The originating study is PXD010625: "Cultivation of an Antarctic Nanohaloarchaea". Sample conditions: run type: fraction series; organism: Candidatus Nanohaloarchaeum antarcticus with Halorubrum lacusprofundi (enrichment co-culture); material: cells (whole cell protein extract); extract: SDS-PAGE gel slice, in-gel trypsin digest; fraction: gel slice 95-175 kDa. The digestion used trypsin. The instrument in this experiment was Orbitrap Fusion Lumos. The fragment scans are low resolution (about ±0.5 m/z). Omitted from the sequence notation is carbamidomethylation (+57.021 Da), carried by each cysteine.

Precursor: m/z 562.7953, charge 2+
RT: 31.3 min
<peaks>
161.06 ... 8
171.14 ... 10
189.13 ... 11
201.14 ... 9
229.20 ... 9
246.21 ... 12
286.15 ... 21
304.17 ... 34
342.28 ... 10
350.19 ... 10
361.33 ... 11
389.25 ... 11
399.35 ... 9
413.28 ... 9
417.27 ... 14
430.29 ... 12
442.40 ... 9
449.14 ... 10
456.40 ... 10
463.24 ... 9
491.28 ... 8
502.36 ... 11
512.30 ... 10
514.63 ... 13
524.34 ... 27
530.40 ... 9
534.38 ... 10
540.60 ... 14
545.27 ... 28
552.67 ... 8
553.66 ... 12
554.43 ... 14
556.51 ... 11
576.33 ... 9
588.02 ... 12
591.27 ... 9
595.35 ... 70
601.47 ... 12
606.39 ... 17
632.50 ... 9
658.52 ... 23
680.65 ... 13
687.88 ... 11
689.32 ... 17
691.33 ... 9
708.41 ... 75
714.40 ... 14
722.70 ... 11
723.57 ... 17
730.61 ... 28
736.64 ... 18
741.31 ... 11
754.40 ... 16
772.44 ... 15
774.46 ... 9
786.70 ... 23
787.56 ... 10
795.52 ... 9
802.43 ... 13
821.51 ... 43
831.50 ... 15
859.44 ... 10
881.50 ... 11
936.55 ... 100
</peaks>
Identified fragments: a2 at 161.06 | b2-H2O at 171.14 | b2 at 189.13 | y2-NH3 at 229.20 | y2 at 246.21 | b3-H2O at 286.15 | b3 at 304.17 | y3 at 361.33 | a4 at 389.25 | b4 at 417.27 | b5-H2O at 512.30 | y4 at 524.34 | b5 at 530.40 | y5 at 595.35 | y6 at 708.41 | y7 at 821.51 | y8 at 936.55
Top hit: STDLLAYDVK
Conf.: confident, 99%
Mods: none
Molecular formula: C50H81N11O18
Intensity explained: 44%
Stretches of unproven order: S1-T2, V9-K10